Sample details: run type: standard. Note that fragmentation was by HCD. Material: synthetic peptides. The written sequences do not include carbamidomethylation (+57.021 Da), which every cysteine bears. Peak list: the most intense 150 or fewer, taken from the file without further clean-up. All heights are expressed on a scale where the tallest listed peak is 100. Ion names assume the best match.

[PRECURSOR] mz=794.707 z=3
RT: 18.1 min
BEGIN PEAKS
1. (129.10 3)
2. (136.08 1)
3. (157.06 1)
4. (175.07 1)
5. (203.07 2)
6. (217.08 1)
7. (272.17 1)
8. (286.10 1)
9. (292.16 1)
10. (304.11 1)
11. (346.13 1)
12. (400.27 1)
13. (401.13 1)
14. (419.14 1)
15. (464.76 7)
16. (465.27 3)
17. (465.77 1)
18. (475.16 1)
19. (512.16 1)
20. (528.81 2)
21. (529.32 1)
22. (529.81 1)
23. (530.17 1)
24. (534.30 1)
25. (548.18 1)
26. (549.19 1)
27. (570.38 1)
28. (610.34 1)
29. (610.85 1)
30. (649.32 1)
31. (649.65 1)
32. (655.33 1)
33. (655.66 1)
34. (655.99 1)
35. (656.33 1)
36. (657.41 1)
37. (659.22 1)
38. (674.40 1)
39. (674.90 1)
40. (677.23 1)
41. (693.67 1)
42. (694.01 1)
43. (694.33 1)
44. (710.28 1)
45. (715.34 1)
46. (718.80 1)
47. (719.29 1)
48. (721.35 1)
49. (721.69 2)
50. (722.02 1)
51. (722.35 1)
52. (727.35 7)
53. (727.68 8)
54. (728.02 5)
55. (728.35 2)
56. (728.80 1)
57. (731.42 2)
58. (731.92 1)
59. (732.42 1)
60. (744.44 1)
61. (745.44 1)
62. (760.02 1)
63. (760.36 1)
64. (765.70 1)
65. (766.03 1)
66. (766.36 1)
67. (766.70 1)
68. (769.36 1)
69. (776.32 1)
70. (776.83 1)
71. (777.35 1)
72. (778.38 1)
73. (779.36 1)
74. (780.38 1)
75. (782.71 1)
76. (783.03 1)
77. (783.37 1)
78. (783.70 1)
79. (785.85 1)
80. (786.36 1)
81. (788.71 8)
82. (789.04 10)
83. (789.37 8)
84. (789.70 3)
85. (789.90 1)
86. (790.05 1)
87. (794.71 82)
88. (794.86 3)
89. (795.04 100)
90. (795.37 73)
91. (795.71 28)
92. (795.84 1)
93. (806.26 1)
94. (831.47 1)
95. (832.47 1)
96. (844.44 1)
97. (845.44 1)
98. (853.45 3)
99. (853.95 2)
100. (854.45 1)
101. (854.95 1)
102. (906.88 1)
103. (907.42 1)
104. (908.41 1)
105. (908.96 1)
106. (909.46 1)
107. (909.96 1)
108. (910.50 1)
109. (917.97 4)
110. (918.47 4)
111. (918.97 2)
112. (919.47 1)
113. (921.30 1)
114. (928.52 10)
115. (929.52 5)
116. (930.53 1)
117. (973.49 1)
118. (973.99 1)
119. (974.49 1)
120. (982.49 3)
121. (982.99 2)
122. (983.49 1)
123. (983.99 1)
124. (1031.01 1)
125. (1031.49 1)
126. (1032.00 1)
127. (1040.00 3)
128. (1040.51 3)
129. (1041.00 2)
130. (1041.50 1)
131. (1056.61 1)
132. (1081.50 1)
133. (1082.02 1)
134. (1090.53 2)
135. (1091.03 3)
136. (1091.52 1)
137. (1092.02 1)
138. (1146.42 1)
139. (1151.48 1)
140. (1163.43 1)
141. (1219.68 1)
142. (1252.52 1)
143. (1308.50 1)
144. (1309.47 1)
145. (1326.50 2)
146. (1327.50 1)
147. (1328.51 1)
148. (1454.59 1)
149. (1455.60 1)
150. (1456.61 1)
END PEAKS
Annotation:
- 272.17: y2 +PR
- 400.27: y3 +K
- 570.38: y5 +GL
- 657.41: y6 +S
- 744.44: y7 +S
- 831.47: y8 +S
- 928.52: y9 +P
- 464.76: y9 2+
- 1056.61: y10 +K
- 528.81: y10 2+
- 1219.68: y11 +Y
- 610.34: y11 2+
- 674.40: y12 2+ +K
- 731.42: y13 2+ +N
- 853.45: y15 2+ +ED
- 917.97: y16 2+ +E
- 982.49: y17 2+ +E
- 1040.00: y18 2+ +D
- 693.67: y18 3+
- 1090.53: y19 2+ +T
- 727.35: y19 3+
- 765.70: y20 3+ +D
- 203.07: b2 +SD
- 304.11: b3 +T
- 419.14: b4 +D
- 548.18: b5 +E
- 677.23: b6 +E
- 806.26: b7 +E
- 921.30: b8 +D
- 1163.43: b10 +NK
- 1326.50: b11 +Y
- 1454.59: b12 +K
- 776.32: b13 2+ +P
- 906.88: b16 2+ +SSS
- 910.50: y9-H2O
- 844.44: y15-H2O 2+
- 908.96: y16-H2O 2+
- 909.46: y16-NH3 2+
- 973.49: y17-H2O 2+
- 1031.01: y18-H2O 2+
- 1031.49: y18-NH3 2+
- 1081.50: y19-H2O 2+
- 1082.02: y19-NH3 2+
- 286.10: b3-H2O
- 401.13: b4-H2O
- 530.17: b5-H2O
- 659.22: b6-H2O
- 1146.42: b10-NH3
- 1308.50: b11-H2O
- 1309.47: b11-NH3
- 718.80: b12-H2O 2+
- 719.29: b12-NH3 2+
- 175.07: a2
- 788.71: precursor-H2O 3+
- 794.71: precursor 3+
- 217.08: int. DT
- 292.16: int. KY
- 346.13: int. TDE
- 475.16: int. TDEE
- 534.30: int. NKYK
- 136.08: immonium Y
- 465.27: y9 2+ M+1
- 465.77: y9 2+ M+2
- 529.32: y10 2+ M+1
- 549.19: b5 M+1
- 674.90: y12 2+ M+1
- 694.01: y18 3+ M+1
- 694.33: y18 3+ M+2
- 727.68: y19 3+ M+1
- 728.02: y19 3+ M+2
- 728.35: y19 3+ M+3
- 731.92: y13 2+ M+1
- 732.42: y13 2+ M+2
- 745.44: y7 M+1
- 766.03: y20 3+ M+1
- 766.36: y20 3+ M+2
- 766.70: y20 3+ M+3
- 789.04: precursor-H2O 3+ M+1
- 795.04: precursor 3+ M+1
- 795.37: precursor 3+ M+2
- 795.71: precursor 3+ M+3
- 832.47: y8 M+1
- 853.95: y15 2+ M+1
- 854.45: y15 2+ M+2
- 854.95: y15 2+ M+3
- 909.96: y16-NH3 2+ M+1
- 918.47: y16 2+ M+1
- 918.97: y16 2+ M+2
- 919.47: y16 2+ M+3
- 929.52: y9 M+1
- 930.53: y9 M+2
- 973.99: y17-H2O 2+ M+1
- 974.49: y17-H2O 2+ M+2
- 982.99: y17 2+ M+1
- 983.49: y17 2+ M+2
- 983.99: y17 2+ M+3
- 1032.00: y18-NH3 2+ M+1
- 1040.51: y18 2+ M+1
- 1041.00: y18 2+ M+2
- 1041.50: y18 2+ M+3
- 1091.03: y19 2+ M+1
- 1327.50: b11 M+1
- 1328.51: b11 M+2
- 1455.60: b12 M+1
- 1456.61: b12 M+2
Top candidate: SDTDEEEDNKYKPSSSGLKPR
Match confidence: 0.99
Molecular formula: C98H156N28O41
Explained intensity: 91%
Backbone bonds with an ion: 18 of 20